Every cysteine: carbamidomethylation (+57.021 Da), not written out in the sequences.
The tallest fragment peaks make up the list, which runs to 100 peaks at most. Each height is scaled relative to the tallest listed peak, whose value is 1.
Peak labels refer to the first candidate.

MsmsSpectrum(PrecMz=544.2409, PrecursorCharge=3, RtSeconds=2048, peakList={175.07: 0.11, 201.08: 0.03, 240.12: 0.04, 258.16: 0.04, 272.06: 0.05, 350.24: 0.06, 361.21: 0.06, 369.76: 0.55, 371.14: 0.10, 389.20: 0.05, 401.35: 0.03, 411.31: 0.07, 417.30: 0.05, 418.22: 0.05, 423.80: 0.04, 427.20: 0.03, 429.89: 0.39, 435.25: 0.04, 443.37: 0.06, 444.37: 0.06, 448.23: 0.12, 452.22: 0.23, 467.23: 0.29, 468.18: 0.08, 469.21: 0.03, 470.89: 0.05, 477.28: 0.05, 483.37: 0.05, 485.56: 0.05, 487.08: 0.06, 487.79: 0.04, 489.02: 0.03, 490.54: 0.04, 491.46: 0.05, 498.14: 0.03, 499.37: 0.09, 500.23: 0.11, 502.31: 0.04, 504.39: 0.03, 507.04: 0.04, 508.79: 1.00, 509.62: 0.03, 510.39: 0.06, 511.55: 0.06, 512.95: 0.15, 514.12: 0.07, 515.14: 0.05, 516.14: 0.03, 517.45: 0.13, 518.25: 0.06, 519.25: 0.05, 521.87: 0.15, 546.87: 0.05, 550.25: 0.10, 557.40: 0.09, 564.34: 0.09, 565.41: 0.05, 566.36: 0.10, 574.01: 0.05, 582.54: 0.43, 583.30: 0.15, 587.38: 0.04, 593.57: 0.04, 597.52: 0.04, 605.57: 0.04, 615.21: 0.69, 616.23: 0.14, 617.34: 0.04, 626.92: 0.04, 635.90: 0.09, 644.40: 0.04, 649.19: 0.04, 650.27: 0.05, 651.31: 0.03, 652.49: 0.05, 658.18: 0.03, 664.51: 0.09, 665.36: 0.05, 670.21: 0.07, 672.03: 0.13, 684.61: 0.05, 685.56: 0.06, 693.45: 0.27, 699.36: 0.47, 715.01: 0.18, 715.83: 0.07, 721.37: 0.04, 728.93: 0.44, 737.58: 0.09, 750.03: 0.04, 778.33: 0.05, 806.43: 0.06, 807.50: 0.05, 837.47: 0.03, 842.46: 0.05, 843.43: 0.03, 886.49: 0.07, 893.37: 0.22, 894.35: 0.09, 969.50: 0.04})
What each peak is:
175.07 y_1
467.23 y_3
369.76 y_5++
427.20 y_6++
508.79 y_7++
566.36 y_8++
429.89 y_9+++
500.23 b_4
615.21 b_5
778.33 b_6
893.37 b_7
582.54 b_9++
664.51 b_10++
728.93 b_11++
557.40 y_8-H2O++
201.08 a_2
468.18 y_3 M+1
616.23 b_5 M+1
894.35 b_7 M+1
Sequence: [+27.9949]-SIDRDYDRDYER - 60%

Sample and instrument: The study covers Mus musculus and Rattus norvegicus. Sample conditions: material: brain membrane fraction; treatment: affinity purification with anti-RTN4R; method: Orbitrap Elite, CID top10. Digestion was done with trypsin. The fragment scans are low resolution (about ±0.5 m/z).